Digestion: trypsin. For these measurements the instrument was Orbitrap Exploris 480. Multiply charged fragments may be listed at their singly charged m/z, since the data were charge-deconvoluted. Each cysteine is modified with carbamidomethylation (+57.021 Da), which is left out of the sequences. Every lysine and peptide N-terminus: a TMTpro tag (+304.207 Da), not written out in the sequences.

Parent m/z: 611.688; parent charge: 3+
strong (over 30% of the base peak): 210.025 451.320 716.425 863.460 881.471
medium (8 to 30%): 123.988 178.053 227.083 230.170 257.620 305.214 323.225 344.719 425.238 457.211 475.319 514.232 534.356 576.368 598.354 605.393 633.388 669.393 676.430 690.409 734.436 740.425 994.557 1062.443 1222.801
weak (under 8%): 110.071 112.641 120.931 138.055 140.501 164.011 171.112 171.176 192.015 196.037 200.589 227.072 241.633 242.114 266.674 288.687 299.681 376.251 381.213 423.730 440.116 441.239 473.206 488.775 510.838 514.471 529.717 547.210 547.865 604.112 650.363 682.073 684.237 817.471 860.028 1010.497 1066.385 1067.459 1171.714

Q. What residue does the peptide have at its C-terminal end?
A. Lysine, symbol K.

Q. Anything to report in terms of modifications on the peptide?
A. Yes, the peptide carries oxidation on M6 and oxidation on M11.

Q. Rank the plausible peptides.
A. {"AVTGTM(+15.99)LVAAM(+15.99)K": 0.99}

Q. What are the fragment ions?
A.
y1 451.320
y2 598.354
y2++ 299.681
y3 669.393
y4 740.425
b1 376.251
b2 475.319
b3 576.368
b4 633.388
b5 734.436
b6 881.471
b7 994.557
y2-CH4SO 534.356
y4-CH4SO 676.430
b5-H2O 716.425
b6-CH4SO 817.471
b6-H2O 863.460
a4 605.393
int VA 171.112
cleaved tag 305.214

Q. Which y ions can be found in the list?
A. y1, y2, y3 and y4.

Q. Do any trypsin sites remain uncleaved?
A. No, none.

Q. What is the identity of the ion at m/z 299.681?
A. The ion at m/z 299.681 is y2++, corresponding to the last 2 residues (MK), charge 2+.